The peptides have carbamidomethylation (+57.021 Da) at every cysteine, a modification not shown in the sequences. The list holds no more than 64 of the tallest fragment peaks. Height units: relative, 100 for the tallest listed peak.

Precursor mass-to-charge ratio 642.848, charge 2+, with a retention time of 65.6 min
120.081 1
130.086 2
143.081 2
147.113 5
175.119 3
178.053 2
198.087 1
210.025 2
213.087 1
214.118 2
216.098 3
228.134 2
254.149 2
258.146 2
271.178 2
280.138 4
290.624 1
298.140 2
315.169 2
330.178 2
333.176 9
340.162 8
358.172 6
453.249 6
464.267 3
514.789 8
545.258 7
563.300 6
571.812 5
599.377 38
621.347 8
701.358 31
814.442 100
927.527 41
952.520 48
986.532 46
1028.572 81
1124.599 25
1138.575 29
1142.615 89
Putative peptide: (carb)-VNTLIRPDGEK
Match confidence: good
Elemental formula: C54H93N17O19 | Monoisotopic mass: 1283.6834 Da | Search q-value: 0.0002 | From protein: Large ribosomal subunit protein uL23 (RPL23A, P62750) | Position in protein: 124-134 | Taxon: Homo sapiens | Stretches of unproven order: P7-D8, G9-E10
Peak annotations: 147.113 -> y1, 333.176 -> y3, 545.258 -> y5, 701.358 -> y6, 814.442 -> y7, 927.527 -> y8, 464.267 -> y8++, 1028.572 -> y9, 514.789 -> y9++, 1142.615 -> y10, 571.812 -> y10++, 143.081 -> b1, 358.172 -> b3, 952.520 -> b8, 1138.575 -> b10, 130.086 -> y1-NH3, 258.146 -> y2-H2O, 315.169 -> y3-H2O, 1124.599 -> y10-H2O, 563.300 -> y10-NH3++, 340.162 -> b3-H2O, 453.249 -> b4-H2O, 330.178 -> a3, 198.087 -> internal NT-H2O, 213.087 -> internal PD, 216.098 -> internal NT

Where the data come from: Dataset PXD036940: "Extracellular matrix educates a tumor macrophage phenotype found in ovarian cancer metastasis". Organism(s): Homo sapiens. Proteins were proteolysed with trypsin. Mass spectrometer used: Q Exactive.